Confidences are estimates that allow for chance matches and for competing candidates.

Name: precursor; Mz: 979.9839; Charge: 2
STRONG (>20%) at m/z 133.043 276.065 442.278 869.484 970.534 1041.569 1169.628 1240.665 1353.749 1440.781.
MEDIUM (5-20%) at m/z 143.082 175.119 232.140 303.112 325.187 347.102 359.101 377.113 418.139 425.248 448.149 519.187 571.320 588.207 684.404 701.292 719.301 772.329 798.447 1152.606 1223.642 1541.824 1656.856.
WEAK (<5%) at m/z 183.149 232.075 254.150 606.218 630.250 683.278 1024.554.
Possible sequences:
- AAC(+57.02)DTSLAQATANLEPIGR (99%)
PTMs: carbamidomethylation on C3; Mass error: +0.3 ppm; Bonds covered: 16 of 18; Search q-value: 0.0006; Neutral mass: 1957.953 Da; Order taken from the database: P16-I17
Interpreted peaks:
133.043 → imm C(cam)
143.082 → b(2)
175.119 → y(1)
232.075 → internal AC(+57.02)
232.140 → y(2)
276.065 → internal C(+57.02)D
303.112 → b(3)
347.102 → internal AC(+57.02)D
359.101 → internal C(+57.02)DT-H2O
377.113 → internal C(+57.02)DT
418.139 → b(4)
425.248 → y(4)-NH3
442.278 → y(4)
448.149 → internal AC(+57.02)DT
519.187 → b(5)
571.320 → y(5)
588.207 → b(6)-H2O
606.218 → b(6)
684.404 → y(6)
701.292 → b(7)-H2O
719.301 → b(7)
772.329 → b(8)-H2O
798.447 → y(7)
869.484 → y(8)
970.534 → y(9)
1041.569 → y(10)
1152.606 → y(11)-NH3
1169.628 → y(11)
1223.642 → y(12)-NH3
1240.665 → y(12)
1353.749 → y(13)
1440.781 → y(14)
1541.824 → y(15)
1656.856 → y(16)

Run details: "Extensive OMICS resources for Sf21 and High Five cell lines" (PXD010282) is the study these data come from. The study's record names Spodoptera frugiperda and Trichoplusia ni. Experimental condition: strain: Sf21; material: cells; extract: tryptic peptides, high pH reversed-phase prefractionated; method: MaxQuant Andromeda peak list, HCD FTMS. Enzyme used for proteolysis: trypsin. The software merged each recognised isotope cluster into one peak at charge 1.